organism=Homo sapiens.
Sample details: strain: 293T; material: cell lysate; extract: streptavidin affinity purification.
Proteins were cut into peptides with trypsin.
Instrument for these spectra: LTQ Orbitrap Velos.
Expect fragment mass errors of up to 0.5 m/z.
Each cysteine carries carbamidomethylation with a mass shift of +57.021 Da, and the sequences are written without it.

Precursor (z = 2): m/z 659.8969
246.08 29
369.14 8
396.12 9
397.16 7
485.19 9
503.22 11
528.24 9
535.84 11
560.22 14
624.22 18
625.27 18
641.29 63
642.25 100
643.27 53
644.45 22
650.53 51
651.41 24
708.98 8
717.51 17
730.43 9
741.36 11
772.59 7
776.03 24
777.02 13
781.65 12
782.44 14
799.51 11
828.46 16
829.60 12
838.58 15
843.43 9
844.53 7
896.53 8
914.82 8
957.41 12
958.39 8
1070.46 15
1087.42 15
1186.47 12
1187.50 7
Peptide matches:
* K(+4.03)VEDLFLTFAK(+4.03) | 75%
Fragment ions: 650.53 = parent-H2O^2+; 1087.42 = y9; 1186.47 = y10; 843.43 = y7; 730.43 = y6; 369.14 = y3; 1187.50 = y10 M+1